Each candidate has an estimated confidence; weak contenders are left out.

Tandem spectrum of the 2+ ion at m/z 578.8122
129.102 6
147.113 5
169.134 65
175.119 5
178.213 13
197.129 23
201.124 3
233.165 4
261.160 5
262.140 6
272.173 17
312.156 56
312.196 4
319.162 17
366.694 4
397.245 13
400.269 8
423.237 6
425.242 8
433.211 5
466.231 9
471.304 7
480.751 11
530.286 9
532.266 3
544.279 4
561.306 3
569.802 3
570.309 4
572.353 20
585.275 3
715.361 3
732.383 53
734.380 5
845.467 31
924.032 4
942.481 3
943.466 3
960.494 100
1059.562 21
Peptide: PVDIC(cam)TAKPR [confident]
Formula: C49H85N15O15S | Intensity explained: 83% | Cleavage: one end was not made by the enzyme
Peak annotations:
mz,ion
169.134,a2
175.119,y1
197.129,b2
272.173,y2
312.156,b3
366.694,y6++
397.245,a4
400.269,y3
423.237,y7++
425.242,b4
471.304,y4
480.751,y8++
530.286,y9++
569.802,precursor-H2O++
570.309,precursor-H2O++ 13C
572.353,y5
585.275,b5
715.361,y6-NH3
732.383,y6
845.467,y7
942.481,y8-H2O
943.466,y8-NH3
960.494,y8
1059.562,y9

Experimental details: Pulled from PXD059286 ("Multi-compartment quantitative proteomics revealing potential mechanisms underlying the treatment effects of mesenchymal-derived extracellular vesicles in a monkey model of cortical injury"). The material is from Macaca mulatta. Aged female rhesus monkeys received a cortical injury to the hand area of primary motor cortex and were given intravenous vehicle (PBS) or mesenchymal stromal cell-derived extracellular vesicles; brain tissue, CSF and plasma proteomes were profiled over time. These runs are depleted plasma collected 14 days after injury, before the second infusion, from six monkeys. Enzymatic digestion was performed using trypsin. MS2 spectra: HCD, acquired on Orbitrap Fusion Lumos.